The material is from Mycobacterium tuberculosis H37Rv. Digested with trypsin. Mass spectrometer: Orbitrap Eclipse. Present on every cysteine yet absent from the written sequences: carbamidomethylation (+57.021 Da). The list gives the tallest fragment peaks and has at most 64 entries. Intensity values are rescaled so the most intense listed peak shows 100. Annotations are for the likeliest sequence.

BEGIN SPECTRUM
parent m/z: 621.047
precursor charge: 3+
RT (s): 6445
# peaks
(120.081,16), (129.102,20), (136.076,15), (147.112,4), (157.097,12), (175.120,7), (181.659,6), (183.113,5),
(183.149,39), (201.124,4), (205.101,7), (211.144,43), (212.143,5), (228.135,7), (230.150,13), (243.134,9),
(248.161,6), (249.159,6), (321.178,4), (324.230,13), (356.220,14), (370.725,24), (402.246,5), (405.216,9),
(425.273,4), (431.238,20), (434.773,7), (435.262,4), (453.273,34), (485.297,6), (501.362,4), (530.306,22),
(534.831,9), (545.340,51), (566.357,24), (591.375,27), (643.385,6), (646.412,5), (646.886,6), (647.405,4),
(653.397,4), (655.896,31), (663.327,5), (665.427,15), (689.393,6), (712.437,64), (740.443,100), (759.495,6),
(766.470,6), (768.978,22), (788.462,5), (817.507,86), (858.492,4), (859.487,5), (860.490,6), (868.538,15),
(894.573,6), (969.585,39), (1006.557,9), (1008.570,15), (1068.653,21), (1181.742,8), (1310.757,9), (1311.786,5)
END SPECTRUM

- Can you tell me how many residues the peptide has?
  It contains 19 residues.

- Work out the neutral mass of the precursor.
  1860.119 Da, i.e. (m/z − 1.00728) × 3.

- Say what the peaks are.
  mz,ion
129.102,int GV-28
157.097,int GV
175.120,y1
183.113,int VT-18
183.149,int PL-28
201.124,int VT
211.144,int PL
228.135,b3
230.150,int TK
243.134,int IE
324.230,int PLI
356.220,int LIE
370.725,y8^2
431.238,y5
434.773,y9^2
453.273,int PLIE
485.297,y10^2
530.306,y6
534.831,y11^2
545.340,y16^3
566.357,int PLIEI
591.375,y12^2
643.385,y7
646.886,y13-18^2
655.896,y13^2
665.427,int PLIEIV
712.437,y14^2
740.443,y8
768.978,y15^2
817.507,y16^2
868.538,y9
969.585,y10
1068.653,y11
1181.742,y12

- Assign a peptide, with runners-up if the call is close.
  AGVPLIEIVTKPIVGAGAR
Probability correct: 99%